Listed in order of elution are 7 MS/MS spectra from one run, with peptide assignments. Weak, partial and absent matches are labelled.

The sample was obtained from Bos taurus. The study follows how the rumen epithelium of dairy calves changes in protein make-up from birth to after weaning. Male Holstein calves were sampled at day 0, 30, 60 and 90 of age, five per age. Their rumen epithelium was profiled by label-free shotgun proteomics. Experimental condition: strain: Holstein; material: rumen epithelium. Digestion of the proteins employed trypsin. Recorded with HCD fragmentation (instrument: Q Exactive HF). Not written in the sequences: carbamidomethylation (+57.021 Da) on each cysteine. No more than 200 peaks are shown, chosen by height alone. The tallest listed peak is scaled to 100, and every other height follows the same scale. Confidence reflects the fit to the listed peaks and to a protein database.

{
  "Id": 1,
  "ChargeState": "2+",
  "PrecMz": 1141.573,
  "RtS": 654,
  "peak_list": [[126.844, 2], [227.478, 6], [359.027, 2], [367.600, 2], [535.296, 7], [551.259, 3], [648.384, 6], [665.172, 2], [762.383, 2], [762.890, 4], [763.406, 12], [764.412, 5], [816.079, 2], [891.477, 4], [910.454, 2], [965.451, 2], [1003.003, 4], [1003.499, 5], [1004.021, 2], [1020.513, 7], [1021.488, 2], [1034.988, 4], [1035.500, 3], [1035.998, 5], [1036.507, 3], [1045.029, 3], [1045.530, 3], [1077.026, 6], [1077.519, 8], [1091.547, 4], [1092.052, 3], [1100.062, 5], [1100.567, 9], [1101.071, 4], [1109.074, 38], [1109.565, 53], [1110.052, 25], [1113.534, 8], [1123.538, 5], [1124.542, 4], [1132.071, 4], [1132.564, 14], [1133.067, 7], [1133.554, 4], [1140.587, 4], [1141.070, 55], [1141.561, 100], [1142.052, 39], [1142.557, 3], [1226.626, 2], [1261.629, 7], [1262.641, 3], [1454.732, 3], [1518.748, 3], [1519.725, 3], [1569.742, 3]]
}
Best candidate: VLGQHLDQEPAKREEQM[Oxidation]EK picked at isotope +1
ID confidence: 0.95
PTMs: oxidation on M17; Explained intensity: 38%; Protein match: Involucrin (IVL, A0ABI0P6Q9); Precursor neutral mass: 2281.131 Da (M+1 peak); Stretches of unproven order: G3-H5, P10-K12, R13-E15, Q16-K19
Fragment ions: b(5) 535.296, y(4) 551.259, b(6) 648.384, b(7) 763.406, b(7) 13C 764.412, b(8) 891.477, y(7) 965.451, y(17)-CH4SO²⁺ 1003.003, y(17)-CH4SO²⁺ 13C 1003.499, b(9) 1020.513, y(17)²⁺ 1034.988, y(18)²⁺ 1091.547, y(18)²⁺ 13C 1092.052, parent-CH4SO²⁺ 1109.074, parent-H2O²⁺ 1132.071, parent-NH3²⁺ 1132.564, parent-NH3²⁺ 13C 1133.067, parent²⁺ 1141.070, y(10) 1261.629, y(10) 13C 1262.641, y(12)-CH4SO 1454.732, y(12) 1518.748

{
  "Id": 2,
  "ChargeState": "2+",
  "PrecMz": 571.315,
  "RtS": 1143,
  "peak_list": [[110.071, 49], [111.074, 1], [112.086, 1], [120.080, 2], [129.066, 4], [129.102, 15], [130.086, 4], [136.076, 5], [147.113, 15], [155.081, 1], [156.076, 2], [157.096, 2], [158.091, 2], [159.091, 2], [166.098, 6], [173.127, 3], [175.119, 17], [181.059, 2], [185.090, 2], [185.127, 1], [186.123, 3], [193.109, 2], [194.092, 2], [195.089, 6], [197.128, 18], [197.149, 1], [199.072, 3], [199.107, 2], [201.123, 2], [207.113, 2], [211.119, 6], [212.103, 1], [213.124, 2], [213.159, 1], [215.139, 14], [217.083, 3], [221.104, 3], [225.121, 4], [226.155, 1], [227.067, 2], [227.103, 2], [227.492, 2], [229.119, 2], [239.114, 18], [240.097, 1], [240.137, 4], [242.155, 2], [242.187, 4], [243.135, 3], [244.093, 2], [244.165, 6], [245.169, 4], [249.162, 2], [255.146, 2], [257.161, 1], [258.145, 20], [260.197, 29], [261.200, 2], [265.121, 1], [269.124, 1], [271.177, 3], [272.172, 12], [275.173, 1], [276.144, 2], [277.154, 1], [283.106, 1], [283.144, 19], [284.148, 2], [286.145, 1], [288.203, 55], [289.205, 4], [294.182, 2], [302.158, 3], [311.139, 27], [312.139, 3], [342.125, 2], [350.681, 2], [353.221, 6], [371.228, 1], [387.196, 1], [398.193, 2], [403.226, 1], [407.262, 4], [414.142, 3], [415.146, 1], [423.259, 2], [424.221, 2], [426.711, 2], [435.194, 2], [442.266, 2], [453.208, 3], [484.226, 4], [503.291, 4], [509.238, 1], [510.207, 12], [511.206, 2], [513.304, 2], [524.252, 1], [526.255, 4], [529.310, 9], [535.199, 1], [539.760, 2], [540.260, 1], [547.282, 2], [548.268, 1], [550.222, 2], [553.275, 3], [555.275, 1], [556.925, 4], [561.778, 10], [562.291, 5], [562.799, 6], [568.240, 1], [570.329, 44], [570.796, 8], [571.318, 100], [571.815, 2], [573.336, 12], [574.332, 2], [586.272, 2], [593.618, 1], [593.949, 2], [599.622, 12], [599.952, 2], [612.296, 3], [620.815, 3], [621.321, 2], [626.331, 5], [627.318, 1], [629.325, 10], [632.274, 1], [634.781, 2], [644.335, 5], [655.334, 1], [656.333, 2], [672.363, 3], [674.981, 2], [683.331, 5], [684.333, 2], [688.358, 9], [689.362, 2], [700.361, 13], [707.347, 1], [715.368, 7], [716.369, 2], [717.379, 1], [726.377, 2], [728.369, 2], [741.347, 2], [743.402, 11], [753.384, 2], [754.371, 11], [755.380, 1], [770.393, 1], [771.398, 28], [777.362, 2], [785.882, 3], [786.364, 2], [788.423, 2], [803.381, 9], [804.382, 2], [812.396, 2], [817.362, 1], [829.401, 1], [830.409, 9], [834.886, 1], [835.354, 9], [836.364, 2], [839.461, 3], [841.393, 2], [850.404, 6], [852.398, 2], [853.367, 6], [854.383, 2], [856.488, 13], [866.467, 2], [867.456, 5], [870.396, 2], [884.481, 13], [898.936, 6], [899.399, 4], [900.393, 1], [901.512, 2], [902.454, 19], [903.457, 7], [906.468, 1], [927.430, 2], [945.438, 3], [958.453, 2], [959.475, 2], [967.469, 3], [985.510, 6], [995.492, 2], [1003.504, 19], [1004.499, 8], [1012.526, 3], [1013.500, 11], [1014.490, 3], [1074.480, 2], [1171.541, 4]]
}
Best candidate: RTELEAALQ[Ammonia-loss]K
ID confidence: 0.40
Also possible: RETLEAALQ[Ammonia-loss]K [0.20]
The order of two neighbouring residues is in doubt.
Precursor neutral mass: 1140.615 Da
Fragment ions (best match): Imm-R-NH3 112.086, y(1)-H2O 129.102, y(1)-NH3 130.086, y(1) 147.113, y(2) 258.145, b(6)²⁺ 350.681, y(3) 371.228, b(3) 387.196, y(4) 442.266, y(5) 513.304, parent-NH3²⁺ 562.799, b(5)-NH3 612.296, b(5) 629.325, a(6) 672.363, b(6)-NH3 683.331, b(6)-NH3 13C 684.333, b(6) 700.361, a(7) 743.402, b(7)-H2O 753.384, b(7)-NH3 754.371, b(7)-NH3 13C 755.380, b(7) 771.398, a(8) 856.488, b(8)-H2O 866.467, b(8)-NH3 867.456, b(8) 884.481, y(9) 985.510

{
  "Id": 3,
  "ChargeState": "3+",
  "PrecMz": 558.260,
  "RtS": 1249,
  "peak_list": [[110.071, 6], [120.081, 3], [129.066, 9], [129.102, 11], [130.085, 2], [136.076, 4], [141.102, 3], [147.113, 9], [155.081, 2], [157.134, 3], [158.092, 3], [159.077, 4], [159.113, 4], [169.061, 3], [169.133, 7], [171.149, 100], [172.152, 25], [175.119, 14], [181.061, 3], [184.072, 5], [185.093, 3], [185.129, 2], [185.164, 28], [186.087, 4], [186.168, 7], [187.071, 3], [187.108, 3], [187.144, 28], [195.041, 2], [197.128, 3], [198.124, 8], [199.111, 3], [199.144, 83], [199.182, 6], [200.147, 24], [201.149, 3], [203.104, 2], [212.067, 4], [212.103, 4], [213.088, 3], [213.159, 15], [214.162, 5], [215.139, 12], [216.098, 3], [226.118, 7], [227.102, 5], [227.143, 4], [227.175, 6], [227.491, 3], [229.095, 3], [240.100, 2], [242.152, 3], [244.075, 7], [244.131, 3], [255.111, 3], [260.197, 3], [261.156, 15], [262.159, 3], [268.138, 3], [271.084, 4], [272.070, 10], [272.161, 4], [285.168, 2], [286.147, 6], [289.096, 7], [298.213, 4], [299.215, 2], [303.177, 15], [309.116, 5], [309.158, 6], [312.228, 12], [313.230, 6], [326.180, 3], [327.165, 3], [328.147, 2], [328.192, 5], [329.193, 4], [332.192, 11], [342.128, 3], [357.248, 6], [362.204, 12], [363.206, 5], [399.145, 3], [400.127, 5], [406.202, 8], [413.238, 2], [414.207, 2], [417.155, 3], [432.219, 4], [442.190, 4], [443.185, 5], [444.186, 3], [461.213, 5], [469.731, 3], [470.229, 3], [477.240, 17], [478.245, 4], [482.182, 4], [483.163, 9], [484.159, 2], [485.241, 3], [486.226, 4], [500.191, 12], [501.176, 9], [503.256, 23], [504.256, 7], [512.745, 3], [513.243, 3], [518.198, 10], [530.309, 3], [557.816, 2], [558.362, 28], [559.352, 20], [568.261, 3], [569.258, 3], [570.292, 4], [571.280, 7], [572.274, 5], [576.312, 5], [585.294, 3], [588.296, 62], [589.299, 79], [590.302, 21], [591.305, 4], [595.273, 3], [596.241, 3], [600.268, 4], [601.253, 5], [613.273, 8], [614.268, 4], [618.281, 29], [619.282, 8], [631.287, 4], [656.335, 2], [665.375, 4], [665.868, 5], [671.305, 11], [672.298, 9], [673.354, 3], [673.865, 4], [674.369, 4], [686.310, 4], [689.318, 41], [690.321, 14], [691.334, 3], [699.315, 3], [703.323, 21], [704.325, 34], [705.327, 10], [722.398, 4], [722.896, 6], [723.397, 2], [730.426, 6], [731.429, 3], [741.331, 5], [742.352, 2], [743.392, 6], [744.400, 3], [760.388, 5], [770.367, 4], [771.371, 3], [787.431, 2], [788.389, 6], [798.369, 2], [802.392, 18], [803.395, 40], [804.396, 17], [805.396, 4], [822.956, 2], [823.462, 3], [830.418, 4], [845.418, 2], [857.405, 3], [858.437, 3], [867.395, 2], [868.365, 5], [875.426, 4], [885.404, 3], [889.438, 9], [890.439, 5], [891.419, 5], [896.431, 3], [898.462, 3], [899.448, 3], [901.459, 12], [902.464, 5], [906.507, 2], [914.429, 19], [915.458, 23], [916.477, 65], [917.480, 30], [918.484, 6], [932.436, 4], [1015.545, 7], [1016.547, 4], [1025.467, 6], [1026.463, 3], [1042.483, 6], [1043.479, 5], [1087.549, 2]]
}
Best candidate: not identified
Precursor neutral mass: 1671.758 Da

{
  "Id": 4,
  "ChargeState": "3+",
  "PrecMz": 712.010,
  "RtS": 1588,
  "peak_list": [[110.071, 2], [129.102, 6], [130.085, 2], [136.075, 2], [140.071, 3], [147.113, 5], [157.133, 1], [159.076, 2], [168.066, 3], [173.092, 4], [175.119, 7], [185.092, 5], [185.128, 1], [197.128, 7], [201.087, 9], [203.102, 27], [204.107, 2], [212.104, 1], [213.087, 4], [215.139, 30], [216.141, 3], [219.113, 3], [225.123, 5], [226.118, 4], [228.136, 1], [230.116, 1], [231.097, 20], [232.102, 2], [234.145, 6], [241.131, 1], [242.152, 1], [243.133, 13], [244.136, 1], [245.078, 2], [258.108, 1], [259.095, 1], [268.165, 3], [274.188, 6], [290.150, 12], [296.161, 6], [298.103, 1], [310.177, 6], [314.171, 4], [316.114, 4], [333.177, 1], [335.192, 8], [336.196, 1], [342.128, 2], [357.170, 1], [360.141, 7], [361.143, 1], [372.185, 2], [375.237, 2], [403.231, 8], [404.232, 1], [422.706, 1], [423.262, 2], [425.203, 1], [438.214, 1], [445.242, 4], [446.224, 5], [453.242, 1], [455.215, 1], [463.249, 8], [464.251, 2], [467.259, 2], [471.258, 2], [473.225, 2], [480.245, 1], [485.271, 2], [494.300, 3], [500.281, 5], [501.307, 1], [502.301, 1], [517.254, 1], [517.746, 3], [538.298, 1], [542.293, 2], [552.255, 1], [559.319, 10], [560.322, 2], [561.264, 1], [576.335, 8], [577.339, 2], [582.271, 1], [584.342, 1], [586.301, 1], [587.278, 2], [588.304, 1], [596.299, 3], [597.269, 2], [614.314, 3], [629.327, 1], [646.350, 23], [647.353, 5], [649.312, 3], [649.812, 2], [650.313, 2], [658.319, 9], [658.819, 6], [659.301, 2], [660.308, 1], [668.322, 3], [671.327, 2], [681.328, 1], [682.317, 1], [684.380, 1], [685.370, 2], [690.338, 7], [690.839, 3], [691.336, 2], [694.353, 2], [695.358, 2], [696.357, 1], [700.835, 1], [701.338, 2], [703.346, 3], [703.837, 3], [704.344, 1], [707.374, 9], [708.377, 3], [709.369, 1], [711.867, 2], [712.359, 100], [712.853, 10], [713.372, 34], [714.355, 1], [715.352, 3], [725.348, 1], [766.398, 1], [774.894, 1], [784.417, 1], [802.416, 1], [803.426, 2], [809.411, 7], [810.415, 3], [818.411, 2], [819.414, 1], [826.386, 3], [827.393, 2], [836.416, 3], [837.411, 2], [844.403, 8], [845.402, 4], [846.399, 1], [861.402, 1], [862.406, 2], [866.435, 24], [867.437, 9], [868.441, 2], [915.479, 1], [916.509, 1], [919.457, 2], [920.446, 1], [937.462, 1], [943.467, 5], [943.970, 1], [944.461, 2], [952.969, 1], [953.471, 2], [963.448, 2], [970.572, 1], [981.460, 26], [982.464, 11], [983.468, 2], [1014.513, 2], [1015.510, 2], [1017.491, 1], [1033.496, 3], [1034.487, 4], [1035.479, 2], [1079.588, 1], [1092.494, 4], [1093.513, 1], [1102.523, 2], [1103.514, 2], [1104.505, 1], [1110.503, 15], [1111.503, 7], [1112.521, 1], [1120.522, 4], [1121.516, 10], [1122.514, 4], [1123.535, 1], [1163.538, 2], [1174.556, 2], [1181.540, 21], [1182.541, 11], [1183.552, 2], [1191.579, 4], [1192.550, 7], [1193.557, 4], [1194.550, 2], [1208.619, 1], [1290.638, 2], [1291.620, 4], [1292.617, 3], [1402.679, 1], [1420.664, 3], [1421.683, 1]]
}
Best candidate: TEELNKEVASNT[Dehydrated]EMIQTSK
ID confidence: 0.75
Also possible: TEELNKEVAS[Dehydrated]NTEMIQTSK [0.05]
Same sequence; the site is what is uncertain.
Protein match: KRT15 protein (KRT15, Q17QL7); Precursor neutral mass: 2133.008 Da
Fragment ions (best match): y(1)-H2O 129.102, y(1)-NH3 130.085, y(1) 147.113, a(2) 203.102, a(2) 13C 204.107, b(2)-H2O 213.087, b(2) 231.097, b(2) 13C 232.102, y(2) 234.145, y(3) 335.192, y(3) 13C 336.196, b(3)-H2O 342.128, b(3) 360.141, b(3) 13C 361.143, int NKE 372.185, b(7)²⁺ 422.706, y(4)-H2O 445.242, y(4)-NH3 446.224, b(4)-H2O 455.215, y(4) 463.249, y(4) 13C 464.251, int NKEV 471.258, b(4) 473.225, int ELNK 485.271, y(9)²⁺ 517.254, y(10)-NH3²⁺ 552.255, y(5) 576.335, y(5) 13C 577.339, y(13)-H2O²⁺ 701.338, y(6) 707.374, y(6) 13C 708.377, b(6) 715.352, y(7)-H2O 818.411, y(7)-H2O 13C 819.414, b(7)-H2O 826.386, b(7)-H2O 13C 827.393, y(7) 836.416, b(7) 844.403, b(7) 13C 845.402, b(7) 13C2 846.399, a(8) 915.479, y(8) 919.457, b(8) 943.467, b(9) 1014.513, b(9) 13C 1015.510, y(9) 1033.496, y(10)-H2O 1102.523, y(10)-NH3 1103.514, y(10) 1120.522, y(11)-NH3 1174.556, y(11) 1191.579, y(12) 1290.638

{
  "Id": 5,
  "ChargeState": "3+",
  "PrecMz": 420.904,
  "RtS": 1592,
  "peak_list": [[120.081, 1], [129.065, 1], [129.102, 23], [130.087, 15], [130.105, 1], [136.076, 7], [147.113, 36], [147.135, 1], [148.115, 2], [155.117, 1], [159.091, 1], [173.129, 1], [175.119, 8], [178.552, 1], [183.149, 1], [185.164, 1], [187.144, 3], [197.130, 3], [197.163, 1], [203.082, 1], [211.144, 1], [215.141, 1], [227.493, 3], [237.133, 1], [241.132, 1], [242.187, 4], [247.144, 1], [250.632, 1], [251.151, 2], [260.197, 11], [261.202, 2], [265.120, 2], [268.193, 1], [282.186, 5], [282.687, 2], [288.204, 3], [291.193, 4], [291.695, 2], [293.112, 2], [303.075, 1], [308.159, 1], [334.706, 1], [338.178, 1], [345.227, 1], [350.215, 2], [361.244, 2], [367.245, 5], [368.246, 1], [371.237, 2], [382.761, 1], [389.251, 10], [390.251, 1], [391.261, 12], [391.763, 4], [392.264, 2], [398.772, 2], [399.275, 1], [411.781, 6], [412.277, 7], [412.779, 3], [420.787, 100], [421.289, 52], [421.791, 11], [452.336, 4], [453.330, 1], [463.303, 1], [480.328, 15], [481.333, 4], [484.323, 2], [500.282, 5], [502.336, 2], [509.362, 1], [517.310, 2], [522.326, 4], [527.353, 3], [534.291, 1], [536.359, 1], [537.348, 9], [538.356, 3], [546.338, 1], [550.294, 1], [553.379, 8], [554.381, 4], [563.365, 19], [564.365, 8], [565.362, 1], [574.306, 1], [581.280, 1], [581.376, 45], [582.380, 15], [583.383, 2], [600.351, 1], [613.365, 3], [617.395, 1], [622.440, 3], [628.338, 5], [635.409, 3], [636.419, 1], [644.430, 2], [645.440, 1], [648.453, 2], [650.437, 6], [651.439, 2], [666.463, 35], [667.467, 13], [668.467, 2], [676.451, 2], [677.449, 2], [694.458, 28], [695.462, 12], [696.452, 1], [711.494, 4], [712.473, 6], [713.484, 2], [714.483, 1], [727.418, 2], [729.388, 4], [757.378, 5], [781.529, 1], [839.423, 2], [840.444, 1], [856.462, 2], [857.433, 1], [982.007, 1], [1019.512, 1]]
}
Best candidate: LKYENE[Dehydrated]LTLR
ID confidence: 0.40
Precursor neutral mass: 1259.690 Da
Fragment ions: Imm-Y 136.076, y(1) 175.119, b(2) 242.187, y(2) 288.204, y(3)-H2O 371.237, y(3) 389.251, y(3) 13C 390.251, y(4)-H2O 484.323, y(4) 502.336, b(4) 534.291, y(9)²⁺ 574.306, y(5) 613.365, y(6) 727.418, y(7)-NH3 839.423, y(7) 856.462, y(8) 1019.512

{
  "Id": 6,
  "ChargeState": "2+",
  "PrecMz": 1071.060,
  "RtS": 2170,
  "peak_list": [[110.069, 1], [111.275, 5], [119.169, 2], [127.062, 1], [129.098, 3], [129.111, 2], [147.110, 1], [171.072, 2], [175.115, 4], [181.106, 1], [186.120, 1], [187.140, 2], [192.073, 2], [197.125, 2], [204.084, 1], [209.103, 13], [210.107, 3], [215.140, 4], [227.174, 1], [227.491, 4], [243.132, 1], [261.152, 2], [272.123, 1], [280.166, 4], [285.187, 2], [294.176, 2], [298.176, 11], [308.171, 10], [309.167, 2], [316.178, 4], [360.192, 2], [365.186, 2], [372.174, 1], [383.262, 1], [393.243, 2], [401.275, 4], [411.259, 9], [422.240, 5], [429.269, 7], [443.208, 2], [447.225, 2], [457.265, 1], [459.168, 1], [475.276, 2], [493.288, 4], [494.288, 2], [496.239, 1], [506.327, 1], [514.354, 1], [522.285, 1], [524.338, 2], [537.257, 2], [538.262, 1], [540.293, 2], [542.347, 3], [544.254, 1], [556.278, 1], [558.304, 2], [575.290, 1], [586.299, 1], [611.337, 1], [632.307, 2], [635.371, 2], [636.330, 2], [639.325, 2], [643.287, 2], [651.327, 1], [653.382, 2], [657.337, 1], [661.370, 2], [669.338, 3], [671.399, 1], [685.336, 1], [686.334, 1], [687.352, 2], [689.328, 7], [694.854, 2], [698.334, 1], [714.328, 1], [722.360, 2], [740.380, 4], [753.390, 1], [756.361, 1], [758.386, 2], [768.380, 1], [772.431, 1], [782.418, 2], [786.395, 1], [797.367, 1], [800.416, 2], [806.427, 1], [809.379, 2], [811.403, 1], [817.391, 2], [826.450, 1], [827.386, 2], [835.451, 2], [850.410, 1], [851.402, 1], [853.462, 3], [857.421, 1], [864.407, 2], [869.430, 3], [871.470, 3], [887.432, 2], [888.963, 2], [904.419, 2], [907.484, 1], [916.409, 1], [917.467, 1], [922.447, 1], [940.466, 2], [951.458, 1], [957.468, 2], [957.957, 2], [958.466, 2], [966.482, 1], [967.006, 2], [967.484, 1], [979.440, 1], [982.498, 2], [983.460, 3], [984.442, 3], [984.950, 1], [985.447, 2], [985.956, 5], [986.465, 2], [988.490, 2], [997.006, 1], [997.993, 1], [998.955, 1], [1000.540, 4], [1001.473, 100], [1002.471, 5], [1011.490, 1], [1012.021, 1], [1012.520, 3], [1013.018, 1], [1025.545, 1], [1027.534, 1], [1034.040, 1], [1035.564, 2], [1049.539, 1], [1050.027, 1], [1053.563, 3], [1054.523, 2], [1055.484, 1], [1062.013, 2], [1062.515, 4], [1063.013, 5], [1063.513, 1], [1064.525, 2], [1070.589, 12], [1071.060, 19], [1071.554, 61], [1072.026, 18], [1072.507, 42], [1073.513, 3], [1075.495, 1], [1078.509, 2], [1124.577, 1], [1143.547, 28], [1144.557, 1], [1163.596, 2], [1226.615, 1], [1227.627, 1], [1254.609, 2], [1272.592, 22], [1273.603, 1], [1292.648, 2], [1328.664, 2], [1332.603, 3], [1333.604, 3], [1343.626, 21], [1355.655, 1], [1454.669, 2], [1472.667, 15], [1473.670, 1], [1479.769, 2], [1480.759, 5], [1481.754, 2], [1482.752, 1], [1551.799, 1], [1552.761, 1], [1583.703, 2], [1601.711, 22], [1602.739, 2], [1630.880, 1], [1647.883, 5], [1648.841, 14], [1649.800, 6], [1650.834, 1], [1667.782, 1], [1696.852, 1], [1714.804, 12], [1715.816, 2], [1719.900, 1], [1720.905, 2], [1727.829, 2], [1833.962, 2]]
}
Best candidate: AHVGKPAPEFQ[Deamidated]ATAVVDGAFK
ID confidence: 0.65
Also possible: AHVGKPAPEFQATAVVDGAFK picked at isotope +1 [0.10]
Either deamidation, or the instrument picked a heavier isotope.
Precursor neutral mass: 2140.105 Da
Fragment ions (best match): Imm-H 110.069, a(2) 181.106, b(2) 209.103, b(2) 13C 210.107, y(2) 294.176, b(3) 308.171, b(4) 365.186, y(4) 422.240, b(5)-H2O 475.276, b(5) 493.288, b(5) 13C 494.288, y(5) 537.257, y(5) 13C 538.262, y(6) 636.330, b(7) 661.370, b(14)-H2O²⁺ 694.854, b(15)²⁺ 753.390, y(8) 806.427, b(18)²⁺ 888.963, y(9) 907.484, y(18)²⁺ 917.467, y(19)²⁺ 967.006, b(20)²⁺ 997.993, parent²⁺ 1071.060, b(11) 1163.596, y(14) 1480.759, y(14) 13C 1481.754, y(14) 13C2 1482.752, y(16) 1648.841, b(17) 1719.900, b(17) 13C 1720.905, y(18) 1833.962

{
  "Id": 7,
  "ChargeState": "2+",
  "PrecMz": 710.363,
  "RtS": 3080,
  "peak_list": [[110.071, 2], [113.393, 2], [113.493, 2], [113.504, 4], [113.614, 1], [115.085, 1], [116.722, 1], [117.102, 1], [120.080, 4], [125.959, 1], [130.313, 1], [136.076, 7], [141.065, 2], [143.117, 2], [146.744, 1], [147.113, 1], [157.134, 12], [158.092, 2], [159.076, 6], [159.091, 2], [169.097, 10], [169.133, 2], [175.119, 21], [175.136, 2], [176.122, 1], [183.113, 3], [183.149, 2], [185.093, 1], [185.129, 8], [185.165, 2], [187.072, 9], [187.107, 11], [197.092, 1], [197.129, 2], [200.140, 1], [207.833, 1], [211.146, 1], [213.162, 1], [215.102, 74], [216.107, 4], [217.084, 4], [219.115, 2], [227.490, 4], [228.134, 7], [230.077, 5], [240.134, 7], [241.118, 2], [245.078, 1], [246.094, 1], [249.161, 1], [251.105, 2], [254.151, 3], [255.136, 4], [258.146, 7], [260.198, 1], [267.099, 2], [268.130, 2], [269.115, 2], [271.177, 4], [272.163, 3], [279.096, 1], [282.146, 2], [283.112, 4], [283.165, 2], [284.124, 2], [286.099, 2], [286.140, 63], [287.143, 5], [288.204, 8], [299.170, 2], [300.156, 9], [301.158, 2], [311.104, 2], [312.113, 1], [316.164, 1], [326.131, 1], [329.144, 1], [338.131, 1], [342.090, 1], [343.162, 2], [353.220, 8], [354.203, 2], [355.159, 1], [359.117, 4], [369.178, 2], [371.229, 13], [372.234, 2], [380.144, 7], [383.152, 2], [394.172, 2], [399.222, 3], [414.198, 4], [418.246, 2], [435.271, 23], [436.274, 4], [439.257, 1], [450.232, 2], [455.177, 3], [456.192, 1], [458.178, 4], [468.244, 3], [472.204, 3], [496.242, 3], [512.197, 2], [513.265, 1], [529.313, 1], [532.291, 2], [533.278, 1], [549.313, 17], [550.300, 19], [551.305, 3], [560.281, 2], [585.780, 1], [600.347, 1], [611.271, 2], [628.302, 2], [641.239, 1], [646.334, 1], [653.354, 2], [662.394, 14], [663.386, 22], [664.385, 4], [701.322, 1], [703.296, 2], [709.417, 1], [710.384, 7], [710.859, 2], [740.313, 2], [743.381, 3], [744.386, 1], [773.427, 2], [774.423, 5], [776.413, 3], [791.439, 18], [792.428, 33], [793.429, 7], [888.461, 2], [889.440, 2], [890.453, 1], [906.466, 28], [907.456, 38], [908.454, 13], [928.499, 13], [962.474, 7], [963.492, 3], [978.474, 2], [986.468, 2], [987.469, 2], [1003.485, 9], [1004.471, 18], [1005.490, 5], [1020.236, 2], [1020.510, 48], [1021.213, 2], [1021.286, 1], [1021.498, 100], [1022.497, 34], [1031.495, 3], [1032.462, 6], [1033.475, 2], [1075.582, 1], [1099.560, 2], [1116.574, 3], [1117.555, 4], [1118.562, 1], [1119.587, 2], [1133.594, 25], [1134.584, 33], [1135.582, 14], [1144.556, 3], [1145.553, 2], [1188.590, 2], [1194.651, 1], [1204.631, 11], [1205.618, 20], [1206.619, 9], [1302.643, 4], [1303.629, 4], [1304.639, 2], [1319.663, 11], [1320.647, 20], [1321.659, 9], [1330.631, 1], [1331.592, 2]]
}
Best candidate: VDALNDEIN[Deamidated]FLR
ID confidence: 0.90
PTMs: deamidation on N9; Explained intensity: 64%; Protein match: KRT4 protein (KRT4, A4IFP2); Precursor neutral mass: 1418.711 Da; Stretches of unproven order: none
Fragment ions: Imm-F 120.080, int AL-CO 157.134, y(1)-NH3 158.092, int DA-CO 159.076, y(1) 175.119, y(1) 13C 176.122, int AL 185.129, int DA 187.072, a(2) 187.107, b(2)-H2O 197.092, int LN-CO 200.140, b(2) 215.102, b(2) 13C 216.107, int DE-CO 217.084, int LN 228.134, int ND 230.077, int DE 245.078, a(3) 258.146, b(3)-H2O 268.130, y(2)-NH3 271.177, b(3) 286.140, b(3) 13C 287.143, y(2) 288.204, int ALN 299.170, int DAL 300.156, int DAL 13C 301.158, int LND 343.162, a(4) 371.229, a(4) 13C 372.234, b(4) 399.222, int DALN 414.198, y(3)-NH3 418.246, y(3) 435.271, y(3) 13C 436.274, int LNDE 472.204, b(5)-NH3 496.242, b(5) 513.265, y(4)-H2O 532.291, y(4)-NH3 533.278, y(4) 550.300, y(4) 13C 551.305, b(6)-NH3 611.271, b(6) 628.302, y(5) 663.386, y(5) 13C 664.385, b(7)-NH3 740.313, y(6)-H2O 774.423, y(6) 792.428, y(6) 13C 793.429, y(7)-H2O 889.440, y(7) 907.456, y(7) 13C 908.454, y(8)-H2O 1003.485, y(8)-NH3 1004.471, y(8) 1021.498, y(8) 13C 1022.497, y(9)-H2O 1116.574, y(9)-NH3 1117.555, y(9)-NH3 13C 1118.562, y(9) 1134.584, y(9) 13C 1135.582, y(10)-NH3 1188.590, y(10) 1205.618, y(10) 13C 1206.619, y(11)-H2O 1302.643, y(11)-NH3 1303.629, y(11)-NH3 13C 1304.639, y(11) 1320.647, y(11) 13C 1321.659